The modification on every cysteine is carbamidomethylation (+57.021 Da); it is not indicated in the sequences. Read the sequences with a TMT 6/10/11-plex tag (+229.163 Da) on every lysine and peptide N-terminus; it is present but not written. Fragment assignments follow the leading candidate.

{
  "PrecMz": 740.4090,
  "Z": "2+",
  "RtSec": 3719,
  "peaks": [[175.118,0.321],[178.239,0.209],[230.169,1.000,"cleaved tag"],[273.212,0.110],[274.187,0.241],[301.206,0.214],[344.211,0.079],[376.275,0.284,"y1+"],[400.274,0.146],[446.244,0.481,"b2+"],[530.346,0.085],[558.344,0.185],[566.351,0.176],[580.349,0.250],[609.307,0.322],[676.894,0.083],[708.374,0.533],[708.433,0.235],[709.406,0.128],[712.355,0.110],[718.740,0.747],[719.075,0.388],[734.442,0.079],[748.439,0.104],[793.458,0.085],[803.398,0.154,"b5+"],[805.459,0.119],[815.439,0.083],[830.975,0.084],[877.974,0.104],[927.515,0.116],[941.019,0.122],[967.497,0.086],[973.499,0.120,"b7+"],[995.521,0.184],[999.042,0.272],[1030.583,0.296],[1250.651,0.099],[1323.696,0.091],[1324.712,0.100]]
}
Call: SEVEEAVMK - 90%
Error: -1.5 ppm | Cleavages seen: 4 of 8 | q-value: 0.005 | Organism: Felis catus | Stretches of unproven order: S1-E2, V3-E5, A6-V7

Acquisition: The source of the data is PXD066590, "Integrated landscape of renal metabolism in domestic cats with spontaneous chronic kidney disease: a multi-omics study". This one is from Felis catus. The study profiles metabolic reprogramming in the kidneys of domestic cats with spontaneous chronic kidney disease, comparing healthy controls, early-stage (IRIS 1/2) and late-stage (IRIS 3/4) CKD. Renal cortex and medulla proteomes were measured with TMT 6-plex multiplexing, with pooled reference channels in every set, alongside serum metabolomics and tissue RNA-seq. Experimental condition: material: kidney cortex. Digested with trypsin. Acquisition instrument: Orbitrap Fusion Lumos.